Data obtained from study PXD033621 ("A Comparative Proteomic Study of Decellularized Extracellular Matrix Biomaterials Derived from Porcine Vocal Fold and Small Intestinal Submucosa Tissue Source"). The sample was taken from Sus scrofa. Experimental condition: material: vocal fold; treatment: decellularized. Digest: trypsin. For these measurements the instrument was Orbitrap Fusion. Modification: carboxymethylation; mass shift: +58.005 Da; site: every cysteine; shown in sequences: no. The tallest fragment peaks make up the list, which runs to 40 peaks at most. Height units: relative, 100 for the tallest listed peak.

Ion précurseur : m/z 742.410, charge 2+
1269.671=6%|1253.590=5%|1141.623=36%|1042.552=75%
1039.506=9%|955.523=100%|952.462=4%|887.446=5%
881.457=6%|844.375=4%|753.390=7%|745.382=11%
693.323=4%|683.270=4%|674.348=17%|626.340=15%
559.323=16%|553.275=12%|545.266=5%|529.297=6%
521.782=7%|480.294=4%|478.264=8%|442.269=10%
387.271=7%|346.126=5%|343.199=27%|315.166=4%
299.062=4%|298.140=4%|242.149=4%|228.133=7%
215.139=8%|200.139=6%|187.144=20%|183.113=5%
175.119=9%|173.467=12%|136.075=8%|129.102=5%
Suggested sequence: TLQVSPLAN(deam)GDLVR
Est. probability: 0.99
PTMs: deamidation on N9
Molecular formula: C64H110N18O22
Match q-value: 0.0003
Organism: Sus scrofa
Residues the ladder does not order: T1-L2, P6-L7, G10-D11, L12-V13
What each peak is: 175.119 (y1) | 187.144 (a2) | 200.139 (internal QV-CO) | 215.139 (b2) | 228.133 (internal QV) | 242.149 (internal LQ) | 315.166 (internal QVS) | 343.199 (b3) | 387.271 (y3) | 442.269 (b4) | 478.264 (y9++) | 521.782 (y10++) | 529.297 (b5) | 559.323 (y5) | 674.348 (y6) | 745.382 (y7) | 955.523 (y9) | 1042.552 (y10) | 1141.623 (y11) | 1269.671 (y12)